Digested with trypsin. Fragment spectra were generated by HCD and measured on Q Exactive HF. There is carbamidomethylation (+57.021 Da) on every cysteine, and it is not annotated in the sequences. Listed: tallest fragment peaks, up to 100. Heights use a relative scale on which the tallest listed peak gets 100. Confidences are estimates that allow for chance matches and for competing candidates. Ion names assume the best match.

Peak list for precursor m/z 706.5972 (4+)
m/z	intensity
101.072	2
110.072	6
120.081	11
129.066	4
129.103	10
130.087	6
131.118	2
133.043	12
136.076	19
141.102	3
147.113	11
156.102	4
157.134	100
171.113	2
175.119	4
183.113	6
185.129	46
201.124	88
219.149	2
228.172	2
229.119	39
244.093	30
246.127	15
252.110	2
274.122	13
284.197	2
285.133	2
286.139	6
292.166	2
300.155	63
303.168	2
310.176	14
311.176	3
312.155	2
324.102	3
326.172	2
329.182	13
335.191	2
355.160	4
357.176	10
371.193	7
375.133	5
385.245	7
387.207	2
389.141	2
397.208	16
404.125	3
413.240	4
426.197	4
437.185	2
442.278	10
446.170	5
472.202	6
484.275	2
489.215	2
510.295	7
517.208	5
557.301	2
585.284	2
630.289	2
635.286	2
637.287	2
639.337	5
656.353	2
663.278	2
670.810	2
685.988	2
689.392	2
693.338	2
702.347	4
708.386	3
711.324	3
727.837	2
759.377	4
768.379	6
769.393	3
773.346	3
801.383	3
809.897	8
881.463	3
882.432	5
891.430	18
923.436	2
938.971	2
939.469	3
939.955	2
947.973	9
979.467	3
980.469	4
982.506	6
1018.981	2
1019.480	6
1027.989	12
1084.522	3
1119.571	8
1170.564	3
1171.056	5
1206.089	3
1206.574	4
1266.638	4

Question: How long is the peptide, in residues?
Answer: 24 residues.

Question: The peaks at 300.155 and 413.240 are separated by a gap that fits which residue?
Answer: A difference of 113.085 is observed; it matches leucine or isoleucine (L/I), residue mass 113.084.

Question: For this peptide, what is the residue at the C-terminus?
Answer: Lysine, symbol K.

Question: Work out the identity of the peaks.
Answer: 101.072 -> int(AG-CO); 110.072 -> Imm-H; 120.081 -> Imm-F; 129.066 -> int(AG); 129.103 -> y(1)-H2O; 130.087 -> y(1)-NH3; 133.043 -> Imm-C(cam); 136.076 -> Imm-Y; 147.113 -> y(1); 157.134 -> a(2); 183.113 -> int(LS-H2O); 185.129 -> b(2); 201.124 -> int(LS); 229.119 -> int(LD); 244.093 -> int(AGD); 246.127 -> int(IC-CO); 252.110 -> int(NH); 274.122 -> int(IC); 285.133 -> int(HF); 286.139 -> int(GDI); 292.166 -> y(2)-H2O; 300.155 -> b(3); 310.176 -> y(2); 357.176 -> int(DIAG); 385.245 -> a(4); 387.207 -> int(ICI); 397.208 -> y(3); 413.240 -> b(4); 437.185 -> int(CIY); 446.170 -> int(GDIC); 484.275 -> b(5); 510.295 -> y(4); 639.337 -> y(5); 702.347 -> y(11)^2; 759.377 -> y(12)^2; 768.379 -> y(6); 801.383 -> y(13)-NH3^2; 809.897 -> y(13)^2; 881.463 -> y(7); 882.432 -> y(14)-H2O^2; 891.430 -> y(14)^2; 938.971 -> y(15)-H2O^2; 939.469 -> y(15)-H2O^2 M+1; 947.973 -> y(15)^2; 982.506 -> y(8); 1018.981 -> y(16)-H2O^2; 1027.989 -> y(16)^2; 1084.522 -> y(17)^2; 1119.571 -> y(9); 1170.564 -> y(19)^2; 1171.056 -> y(19)^2 M+1; 1266.638 -> y(10)

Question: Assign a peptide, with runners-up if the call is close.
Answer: ALDIAGDICIYTNHFHTIEELSYK (99%)

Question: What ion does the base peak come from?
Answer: Assignment for m/z 157.134: a(2), i.e. the first 2 residues (AL), charge 1+, minus CO.

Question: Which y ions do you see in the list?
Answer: y1, y2, y3, y4, y5, y6, y7, y8, y9, y10, y11, y12, y13, y14, y15, y16, y17 and y19.

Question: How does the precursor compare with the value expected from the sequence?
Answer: That is an error of +0.4 ppm, since the calculated m/z is 706.5969.

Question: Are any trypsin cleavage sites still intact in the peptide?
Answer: No.